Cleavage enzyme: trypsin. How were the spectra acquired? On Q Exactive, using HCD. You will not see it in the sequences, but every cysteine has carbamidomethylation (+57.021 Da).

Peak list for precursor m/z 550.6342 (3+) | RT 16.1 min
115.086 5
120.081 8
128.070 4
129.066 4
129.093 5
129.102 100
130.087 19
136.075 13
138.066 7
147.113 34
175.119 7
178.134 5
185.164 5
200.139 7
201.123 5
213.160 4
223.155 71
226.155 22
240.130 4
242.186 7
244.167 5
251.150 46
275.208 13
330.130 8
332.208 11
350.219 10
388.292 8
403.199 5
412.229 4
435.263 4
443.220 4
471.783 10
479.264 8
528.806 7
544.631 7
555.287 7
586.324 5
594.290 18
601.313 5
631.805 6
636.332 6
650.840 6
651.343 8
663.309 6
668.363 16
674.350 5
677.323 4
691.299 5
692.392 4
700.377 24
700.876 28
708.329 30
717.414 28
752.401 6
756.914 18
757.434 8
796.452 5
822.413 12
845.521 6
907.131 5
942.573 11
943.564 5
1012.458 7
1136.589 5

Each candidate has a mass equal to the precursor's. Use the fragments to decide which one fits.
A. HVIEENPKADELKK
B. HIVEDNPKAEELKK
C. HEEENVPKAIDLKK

Choice B (HIVEDNPKAEELKK).

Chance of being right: 99%
Assigned peaks: 129.102: y1-H2O, 130.087: y1-NH3, 147.113: y1, 185.164: IV-CO internal, 200.139: KA internal, 213.160: IV internal, 223.155: a2, 226.155: PK internal, 242.186: LK internal, 251.150: b2, 275.208: y2, 330.130: AEE internal, 332.208: b3-H2O, 350.219: b3, 388.292: y3, 403.199: b7²⁺, 471.783: y8²⁺, 479.264: b4, 528.806: y9²⁺, 544.631: precursor-H2O³⁺, 586.324: y10²⁺, 594.290: b5, 631.805: b11²⁺, 650.840: y11²⁺, 651.343: y11²⁺ iso1, 668.363: PKAEEL internal, 691.299: b6-NH3, 700.377: y12²⁺, 700.876: y12²⁺ iso1, 708.329: b6, 717.414: y6, 752.401: b13²⁺, 756.914: y13²⁺, 845.521: y7, 942.573: y8